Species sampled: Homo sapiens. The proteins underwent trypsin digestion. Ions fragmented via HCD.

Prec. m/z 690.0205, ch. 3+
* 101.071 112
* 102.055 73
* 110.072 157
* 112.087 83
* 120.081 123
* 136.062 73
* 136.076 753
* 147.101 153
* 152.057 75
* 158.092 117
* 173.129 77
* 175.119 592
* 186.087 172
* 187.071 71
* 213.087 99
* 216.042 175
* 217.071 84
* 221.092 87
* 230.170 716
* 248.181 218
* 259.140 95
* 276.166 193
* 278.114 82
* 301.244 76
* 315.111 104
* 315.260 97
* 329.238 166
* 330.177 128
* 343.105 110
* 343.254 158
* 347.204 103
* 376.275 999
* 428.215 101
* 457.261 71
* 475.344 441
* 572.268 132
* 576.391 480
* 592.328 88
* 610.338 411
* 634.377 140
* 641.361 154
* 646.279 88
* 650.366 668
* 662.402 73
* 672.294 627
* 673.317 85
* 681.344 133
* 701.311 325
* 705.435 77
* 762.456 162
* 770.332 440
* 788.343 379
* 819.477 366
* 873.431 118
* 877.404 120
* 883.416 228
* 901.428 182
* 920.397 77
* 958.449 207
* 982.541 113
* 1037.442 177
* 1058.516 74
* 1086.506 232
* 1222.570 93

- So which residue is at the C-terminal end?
  Residue: lysine (K).

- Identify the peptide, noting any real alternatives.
  (tmt)-VY(ph)ESIGQYGGETVK(tmt)
Estimated confidence: 0.99

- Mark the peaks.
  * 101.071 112 [immonium Q]
* 102.055 73 [immonium E]
* 110.072 157 [unassigned]
* 112.087 83 [unassigned]
* 120.081 123 [unassigned]
* 136.062 73 [unassigned]
* 136.076 753 [immonium Y]
* 147.101 153 [unassigned]
* 152.057 75 [unassigned]
* 158.092 117 [int(GQ-CO)]
* 173.129 77 [unassigned]
* 175.119 592 [unassigned]
* 186.087 172 [int(GQ)]
* 187.071 71 [int(GE)]
* 213.087 99 [unassigned]
* 216.042 175 [immonium Y(ph)]
* 217.071 84 [unassigned]
* 221.092 87 [int(YG)]
* 230.170 716 [whole tag]
* 248.181 218 [unassigned]
* 259.140 95 [unassigned]
* 276.166 193 [unassigned]
* 278.114 82 [int(YGG)]
* 301.244 76 [a1]
* 315.111 104 [unassigned]
* 315.260 97 [unassigned]
* 329.238 166 [b1]
* 330.177 128 [unassigned]
* 343.105 110 [unassigned]
* 343.254 158 [unassigned]
* 347.204 103 [unassigned]
* 376.275 999 [y1]
* 428.215 101 [unassigned]
* 457.261 71 [unassigned]
* 475.344 441 [y2]
* 572.268 132 [b2]
* 576.391 480 [y3]
* 592.328 88 [unassigned]
* 610.338 411 [unassigned]
* 634.377 140 [unassigned]
* 641.361 154 [unassigned]
* 646.279 88 [unassigned]
* 650.366 668 [unassigned]
* 662.402 73 [unassigned]
* 672.294 627 [unassigned]
* 673.317 85 [a3]
* 681.344 133 [unassigned]
* 701.311 325 [b3]
* 705.435 77 [y4]
* 762.456 162 [y5]
* 770.332 440 [b4-H2O]
* 788.343 379 [b4]
* 819.477 366 [y6]
* 873.431 118 [a5]
* 877.404 120 [unassigned]
* 883.416 228 [b5-H2O]
* 901.428 182 [b5]
* 920.397 77 [unassigned]
* 958.449 207 [b6]
* 982.541 113 [y7]
* 1037.442 177 [unassigned]
* 1058.516 74 [a7]
* 1086.506 232 [b7]
* 1222.570 93 [unassigned]

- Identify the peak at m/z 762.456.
  Peak at m/z 762.456, assigned y5: the last 5 residues (GETVK), charge 1+.

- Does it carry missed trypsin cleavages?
  Missed cleavages: none.